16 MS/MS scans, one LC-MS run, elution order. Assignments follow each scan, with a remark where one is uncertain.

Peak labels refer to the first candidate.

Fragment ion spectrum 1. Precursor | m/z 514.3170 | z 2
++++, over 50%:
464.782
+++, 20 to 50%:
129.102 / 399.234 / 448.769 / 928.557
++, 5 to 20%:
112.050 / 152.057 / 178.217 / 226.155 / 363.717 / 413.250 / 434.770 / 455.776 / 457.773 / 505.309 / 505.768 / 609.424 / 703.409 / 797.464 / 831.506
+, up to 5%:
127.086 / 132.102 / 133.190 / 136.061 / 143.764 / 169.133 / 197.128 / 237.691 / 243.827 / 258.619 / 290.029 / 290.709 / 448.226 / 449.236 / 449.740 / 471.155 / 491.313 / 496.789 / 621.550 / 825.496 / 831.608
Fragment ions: y1 +L 132.102 | y6 703.409 | y7 +K 831.506 | y8 +P 928.557 | y8²⁺ 464.782 | b2 +VP 197.128 | b5 +KRK 609.424 | b7 +SE 825.496 | b7²⁺ 413.250 | b8²⁺ +A 448.769 | y8-H2O²⁺ 455.776 | a2 169.133 | prec-H2O²⁺ 505.309 | internal PK 226.155
ID: VPKRKSEAL (high)
PTMs: none; Chemical formula: C45H82N14O13; Order not fixed by the main ion series: R4-K5, S6-E7

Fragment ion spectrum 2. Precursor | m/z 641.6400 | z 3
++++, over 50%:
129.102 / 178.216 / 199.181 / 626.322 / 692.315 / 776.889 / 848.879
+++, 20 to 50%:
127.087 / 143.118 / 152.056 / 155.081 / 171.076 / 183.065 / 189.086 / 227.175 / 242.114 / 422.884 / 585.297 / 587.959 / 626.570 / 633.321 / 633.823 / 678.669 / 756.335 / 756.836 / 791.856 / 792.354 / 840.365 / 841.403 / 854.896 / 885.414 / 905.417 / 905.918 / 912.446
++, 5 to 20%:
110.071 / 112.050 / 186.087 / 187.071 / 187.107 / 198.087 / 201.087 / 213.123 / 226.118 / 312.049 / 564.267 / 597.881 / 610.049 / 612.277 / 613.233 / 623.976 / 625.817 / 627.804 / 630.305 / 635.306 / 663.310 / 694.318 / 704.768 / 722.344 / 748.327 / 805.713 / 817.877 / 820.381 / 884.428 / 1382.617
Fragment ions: no assignments
ID: no peptide assigned

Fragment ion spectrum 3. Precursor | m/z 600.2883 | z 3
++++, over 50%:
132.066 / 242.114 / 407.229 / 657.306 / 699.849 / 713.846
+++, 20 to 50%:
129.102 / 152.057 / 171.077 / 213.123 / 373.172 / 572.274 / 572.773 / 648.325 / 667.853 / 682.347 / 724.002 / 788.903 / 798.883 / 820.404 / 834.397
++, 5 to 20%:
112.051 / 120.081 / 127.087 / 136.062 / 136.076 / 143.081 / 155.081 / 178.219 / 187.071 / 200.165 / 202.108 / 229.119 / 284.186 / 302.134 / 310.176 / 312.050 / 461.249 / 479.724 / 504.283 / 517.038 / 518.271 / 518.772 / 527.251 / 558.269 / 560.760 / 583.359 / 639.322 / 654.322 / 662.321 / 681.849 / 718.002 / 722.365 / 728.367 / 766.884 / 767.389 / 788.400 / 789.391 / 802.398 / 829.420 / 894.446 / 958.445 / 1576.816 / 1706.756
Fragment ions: no assignments
ID: no reliable match

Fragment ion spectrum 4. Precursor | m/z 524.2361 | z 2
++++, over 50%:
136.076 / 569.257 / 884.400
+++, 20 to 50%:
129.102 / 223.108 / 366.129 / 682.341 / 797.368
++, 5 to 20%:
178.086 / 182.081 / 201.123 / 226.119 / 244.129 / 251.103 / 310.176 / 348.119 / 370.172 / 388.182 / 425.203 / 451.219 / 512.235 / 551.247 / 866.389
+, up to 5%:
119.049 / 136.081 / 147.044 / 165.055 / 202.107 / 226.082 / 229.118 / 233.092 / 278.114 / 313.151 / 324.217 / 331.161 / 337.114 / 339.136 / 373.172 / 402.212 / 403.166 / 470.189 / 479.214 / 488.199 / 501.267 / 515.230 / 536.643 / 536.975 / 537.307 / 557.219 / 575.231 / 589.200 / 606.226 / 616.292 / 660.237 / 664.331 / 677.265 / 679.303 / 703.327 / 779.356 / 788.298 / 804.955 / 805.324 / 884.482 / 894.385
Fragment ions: y1 +Y 182.081 | y6 682.341 | y7 +D 797.368 | y8 +S 884.400 | b2 +YS 251.103 | b3 +D 366.129 | b8 866.389 | y6-H2O 664.331 | y7-H2O 779.356 | b2-H2O 233.092 | b3-H2O 348.119 | a2 223.108 | prec-H2O²⁺ 515.230 | internal TV 201.123 | immonium Y 136.076
ID: YSDNSTVVY (medium)

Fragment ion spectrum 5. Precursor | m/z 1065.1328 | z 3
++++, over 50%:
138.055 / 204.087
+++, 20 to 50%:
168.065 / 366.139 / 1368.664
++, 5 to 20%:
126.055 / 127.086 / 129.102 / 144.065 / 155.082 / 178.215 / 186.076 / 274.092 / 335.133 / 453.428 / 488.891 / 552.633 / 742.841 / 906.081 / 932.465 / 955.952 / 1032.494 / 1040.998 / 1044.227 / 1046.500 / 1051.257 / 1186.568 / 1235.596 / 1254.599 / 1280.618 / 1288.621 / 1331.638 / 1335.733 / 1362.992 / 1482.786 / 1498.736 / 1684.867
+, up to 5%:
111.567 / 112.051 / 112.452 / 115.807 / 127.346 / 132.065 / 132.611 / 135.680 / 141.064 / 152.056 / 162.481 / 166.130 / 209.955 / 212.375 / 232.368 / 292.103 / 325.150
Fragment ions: no assignments
ID: not identified

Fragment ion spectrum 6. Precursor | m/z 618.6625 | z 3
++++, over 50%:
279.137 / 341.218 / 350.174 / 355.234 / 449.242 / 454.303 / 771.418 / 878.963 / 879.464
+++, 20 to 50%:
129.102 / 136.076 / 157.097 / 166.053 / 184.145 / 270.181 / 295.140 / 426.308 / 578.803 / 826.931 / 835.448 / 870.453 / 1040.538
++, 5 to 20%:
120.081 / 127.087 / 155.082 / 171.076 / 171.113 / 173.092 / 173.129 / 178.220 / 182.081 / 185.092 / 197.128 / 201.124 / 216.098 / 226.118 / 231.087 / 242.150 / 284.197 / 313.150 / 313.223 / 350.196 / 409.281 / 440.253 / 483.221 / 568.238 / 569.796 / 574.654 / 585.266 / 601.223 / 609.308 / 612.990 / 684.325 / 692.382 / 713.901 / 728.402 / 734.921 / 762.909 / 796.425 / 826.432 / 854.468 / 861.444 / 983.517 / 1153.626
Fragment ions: no assignments
ID: no reliable match

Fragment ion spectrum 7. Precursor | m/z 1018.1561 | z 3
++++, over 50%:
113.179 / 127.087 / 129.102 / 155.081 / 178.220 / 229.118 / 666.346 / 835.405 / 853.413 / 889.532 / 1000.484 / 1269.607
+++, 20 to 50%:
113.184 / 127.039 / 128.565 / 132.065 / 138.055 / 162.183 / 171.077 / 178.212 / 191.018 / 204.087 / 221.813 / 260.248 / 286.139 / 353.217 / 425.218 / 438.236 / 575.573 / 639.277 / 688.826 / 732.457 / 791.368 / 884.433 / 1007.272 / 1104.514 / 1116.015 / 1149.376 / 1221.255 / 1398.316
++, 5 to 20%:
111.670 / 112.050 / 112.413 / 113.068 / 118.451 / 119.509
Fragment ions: no assignments
ID: no peptide assigned

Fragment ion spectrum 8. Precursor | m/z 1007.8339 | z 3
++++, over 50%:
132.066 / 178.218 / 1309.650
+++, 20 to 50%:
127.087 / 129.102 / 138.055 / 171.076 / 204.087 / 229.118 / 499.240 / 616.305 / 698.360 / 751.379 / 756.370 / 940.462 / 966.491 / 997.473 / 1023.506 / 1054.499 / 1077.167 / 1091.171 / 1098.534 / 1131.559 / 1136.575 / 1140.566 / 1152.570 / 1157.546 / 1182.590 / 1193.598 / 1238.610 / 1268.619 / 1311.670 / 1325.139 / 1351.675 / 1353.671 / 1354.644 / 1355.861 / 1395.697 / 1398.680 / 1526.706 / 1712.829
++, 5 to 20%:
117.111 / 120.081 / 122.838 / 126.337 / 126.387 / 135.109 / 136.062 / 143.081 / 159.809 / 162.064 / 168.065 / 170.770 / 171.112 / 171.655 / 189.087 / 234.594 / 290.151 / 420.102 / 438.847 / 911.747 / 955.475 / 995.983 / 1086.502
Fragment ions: no assignments
ID: not identified

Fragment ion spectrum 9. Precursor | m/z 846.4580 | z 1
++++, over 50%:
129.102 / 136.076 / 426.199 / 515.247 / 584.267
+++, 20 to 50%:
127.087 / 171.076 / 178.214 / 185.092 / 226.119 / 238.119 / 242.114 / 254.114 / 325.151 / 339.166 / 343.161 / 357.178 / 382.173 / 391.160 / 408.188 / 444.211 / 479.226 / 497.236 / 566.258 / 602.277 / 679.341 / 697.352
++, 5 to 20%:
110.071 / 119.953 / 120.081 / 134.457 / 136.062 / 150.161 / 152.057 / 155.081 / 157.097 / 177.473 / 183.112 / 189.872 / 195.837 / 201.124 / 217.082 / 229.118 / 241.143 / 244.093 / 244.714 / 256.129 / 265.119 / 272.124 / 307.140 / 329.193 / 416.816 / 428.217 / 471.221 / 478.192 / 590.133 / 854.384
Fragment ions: b2 +SP 185.092 | b3 +S 272.124 | b4 +A 343.161 | b5 +T 444.211 | b6 +A 515.247 | b7 +S 602.277 | b4-H2O 325.151 | b5-H2O 426.199 | b6-H2O 497.236 | b7-H2O 584.267 | b8-H2O 697.352 | a2 157.097 | internal PSA-H2O 238.119 | internal PSA 256.129 | internal PSAT 357.178 | internal PSATA 428.217
ID: SPSATASIL (fairly high)
PTMs: none; Chemical formula: C36H63N9O14; Order not fixed by the main ion series: S1-P2

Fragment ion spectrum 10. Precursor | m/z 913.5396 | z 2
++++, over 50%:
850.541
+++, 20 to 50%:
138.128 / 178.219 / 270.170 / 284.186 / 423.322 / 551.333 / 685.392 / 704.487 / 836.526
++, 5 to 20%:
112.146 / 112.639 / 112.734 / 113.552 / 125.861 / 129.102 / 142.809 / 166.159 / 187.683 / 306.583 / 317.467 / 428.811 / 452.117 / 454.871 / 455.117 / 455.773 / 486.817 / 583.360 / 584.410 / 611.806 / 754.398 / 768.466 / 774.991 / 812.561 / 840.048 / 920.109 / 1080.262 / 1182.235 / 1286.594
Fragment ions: no assignments
ID: no reliable match

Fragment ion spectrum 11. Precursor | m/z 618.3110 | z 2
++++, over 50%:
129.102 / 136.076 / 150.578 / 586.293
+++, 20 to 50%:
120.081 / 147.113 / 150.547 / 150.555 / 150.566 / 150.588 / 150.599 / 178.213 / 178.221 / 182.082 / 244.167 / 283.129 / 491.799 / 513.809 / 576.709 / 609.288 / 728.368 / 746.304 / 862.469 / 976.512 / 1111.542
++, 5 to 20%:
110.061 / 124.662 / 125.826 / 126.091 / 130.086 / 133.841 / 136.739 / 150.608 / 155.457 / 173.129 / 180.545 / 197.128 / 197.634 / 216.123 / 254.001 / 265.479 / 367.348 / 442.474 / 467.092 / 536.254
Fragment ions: no assignments
ID: unidentified

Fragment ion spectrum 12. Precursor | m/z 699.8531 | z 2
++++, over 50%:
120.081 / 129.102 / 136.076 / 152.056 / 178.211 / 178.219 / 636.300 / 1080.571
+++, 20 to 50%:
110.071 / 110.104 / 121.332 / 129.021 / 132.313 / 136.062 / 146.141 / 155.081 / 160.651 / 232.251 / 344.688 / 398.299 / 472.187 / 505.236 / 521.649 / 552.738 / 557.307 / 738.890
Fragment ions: no assignments
ID: unknown

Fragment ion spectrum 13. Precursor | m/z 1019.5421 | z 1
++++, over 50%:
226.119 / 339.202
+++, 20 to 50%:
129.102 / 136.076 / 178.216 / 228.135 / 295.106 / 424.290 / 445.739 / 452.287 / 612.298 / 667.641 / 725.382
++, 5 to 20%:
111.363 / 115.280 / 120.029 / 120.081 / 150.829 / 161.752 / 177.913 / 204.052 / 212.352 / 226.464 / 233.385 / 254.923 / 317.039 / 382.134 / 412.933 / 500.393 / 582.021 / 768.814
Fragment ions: b2 +PQ 226.119 | b3 +I 339.202 | b4 +I 452.287 | b7 +SEG 725.382 | a4 424.290 | immonium Y 136.076
ID: PQIISEGLY (medium)

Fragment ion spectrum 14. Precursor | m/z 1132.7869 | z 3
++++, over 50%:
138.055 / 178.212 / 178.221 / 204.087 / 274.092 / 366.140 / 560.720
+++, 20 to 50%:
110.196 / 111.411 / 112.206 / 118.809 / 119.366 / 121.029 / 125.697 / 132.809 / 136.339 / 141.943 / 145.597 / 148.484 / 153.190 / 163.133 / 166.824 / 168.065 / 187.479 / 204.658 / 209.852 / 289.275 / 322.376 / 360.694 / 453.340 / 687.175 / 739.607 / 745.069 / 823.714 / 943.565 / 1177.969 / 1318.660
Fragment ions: no assignments
ID: unidentified

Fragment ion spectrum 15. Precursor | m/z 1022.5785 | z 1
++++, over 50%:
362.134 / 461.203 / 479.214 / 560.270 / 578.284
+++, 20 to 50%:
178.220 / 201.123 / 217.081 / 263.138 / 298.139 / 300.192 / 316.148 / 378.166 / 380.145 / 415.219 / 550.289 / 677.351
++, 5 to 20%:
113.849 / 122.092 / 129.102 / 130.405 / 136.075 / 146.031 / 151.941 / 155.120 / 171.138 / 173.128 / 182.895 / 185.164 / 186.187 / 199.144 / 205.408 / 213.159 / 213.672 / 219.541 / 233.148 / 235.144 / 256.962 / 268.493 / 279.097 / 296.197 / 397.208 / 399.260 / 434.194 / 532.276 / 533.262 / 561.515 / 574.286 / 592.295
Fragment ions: y2 +TL 233.148 | b2 +VY 263.138 | b3 +D 378.166 | b4 +T 479.214 | b5 +V 578.284 | b6 +V 677.351 | b4-H2O 461.203 | b5-H2O 560.270 | a2 235.144 | a5 550.289 | internal DTV-H2O 298.139 | internal TVV 300.192 | internal DTV 316.148 | internal YDT-H2O 362.134 | internal YDT 380.145 | internal DTVV 415.219 | immonium Y 136.075
ID: VYDTVVITL (fairly high)
PTMs: none; Chemical formula: C48H79N9O15; Order not fixed by the main ion series: V1-Y2, T8-L9

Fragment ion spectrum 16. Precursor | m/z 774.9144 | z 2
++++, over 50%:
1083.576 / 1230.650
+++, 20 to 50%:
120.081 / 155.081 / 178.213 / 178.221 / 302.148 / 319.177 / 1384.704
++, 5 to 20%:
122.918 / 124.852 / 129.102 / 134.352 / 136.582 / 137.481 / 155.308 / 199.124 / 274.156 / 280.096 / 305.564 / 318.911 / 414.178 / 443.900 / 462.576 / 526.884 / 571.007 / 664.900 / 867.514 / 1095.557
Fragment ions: no assignments
ID: no reliable match

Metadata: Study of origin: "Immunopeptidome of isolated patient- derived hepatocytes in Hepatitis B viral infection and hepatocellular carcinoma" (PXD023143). Material from Homo sapiens was analysed. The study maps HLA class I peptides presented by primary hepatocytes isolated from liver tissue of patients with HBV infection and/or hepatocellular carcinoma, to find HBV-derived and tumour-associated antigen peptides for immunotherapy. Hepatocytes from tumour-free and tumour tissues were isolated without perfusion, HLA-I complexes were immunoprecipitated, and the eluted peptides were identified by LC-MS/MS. HLA-I immunoprecipitation from isolated hepatocytes; peptides eluted with 0.15% TFA, 10 kDa filtered, C18/HLB desalted; nanoLC (50 cm C18, 2 h gradient) on Orbitrap Fusion Lumos, positive mode, DDA with HCD fragmentation. Sample conditions: extract: HLA-I bound peptides (immunoprecipitation). Which protease was used? None; the peptides were measured undigested. For these measurements the instrument was Orbitrap Fusion Lumos and fragmentation was done by HCD.